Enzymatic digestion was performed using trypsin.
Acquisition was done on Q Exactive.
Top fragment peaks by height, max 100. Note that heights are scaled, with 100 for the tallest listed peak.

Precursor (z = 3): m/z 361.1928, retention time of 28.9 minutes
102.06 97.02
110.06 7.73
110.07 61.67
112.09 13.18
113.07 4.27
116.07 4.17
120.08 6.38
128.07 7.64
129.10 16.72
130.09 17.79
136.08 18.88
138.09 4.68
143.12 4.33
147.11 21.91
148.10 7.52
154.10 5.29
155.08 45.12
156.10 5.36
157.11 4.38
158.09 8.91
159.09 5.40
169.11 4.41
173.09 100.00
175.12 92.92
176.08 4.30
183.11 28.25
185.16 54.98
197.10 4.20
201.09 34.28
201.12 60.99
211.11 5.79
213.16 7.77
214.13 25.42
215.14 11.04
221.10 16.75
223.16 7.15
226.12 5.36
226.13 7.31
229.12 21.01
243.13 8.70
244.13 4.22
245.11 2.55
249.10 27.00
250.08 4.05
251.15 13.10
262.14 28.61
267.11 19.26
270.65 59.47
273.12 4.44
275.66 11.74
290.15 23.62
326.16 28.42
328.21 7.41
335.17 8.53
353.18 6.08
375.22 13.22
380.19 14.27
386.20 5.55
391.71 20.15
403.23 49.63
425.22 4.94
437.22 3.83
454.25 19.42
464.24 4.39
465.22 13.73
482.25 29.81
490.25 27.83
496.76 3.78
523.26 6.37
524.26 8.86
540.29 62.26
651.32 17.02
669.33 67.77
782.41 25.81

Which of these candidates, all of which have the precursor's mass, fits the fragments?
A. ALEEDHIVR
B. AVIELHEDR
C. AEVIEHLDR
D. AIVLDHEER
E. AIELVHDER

Candidate C.

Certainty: 0.99
Ions assigned:
ion	m/z
imm(E)	102.06
imm(H)	110.07
imm(R-NH3)	112.09
y1-H2O	157.11
y1-NH3	158.09
a2	173.09
y1	175.12
int VI-CO	185.16
b2	201.09
int EV-CO	201.12
int EV-H2O	211.11
int VI	213.16
int IE-CO	215.14
int HL-CO	223.16
int EV	229.12
int IE	243.13
int EH-H2O	249.10
int HL	251.15
int EH	267.11
y4^2+	270.65
y2-NH3	273.12
y2	290.15
y5-H2O^2+	326.16
y5^2+	335.17
int IEH	380.19
y3-NH3	386.20
y6^2+	391.71
y3	403.23
y8-H2O^2+	496.76
y4-NH3	523.26
y4	540.29
y5-H2O	651.32
y5	669.33
y6	782.41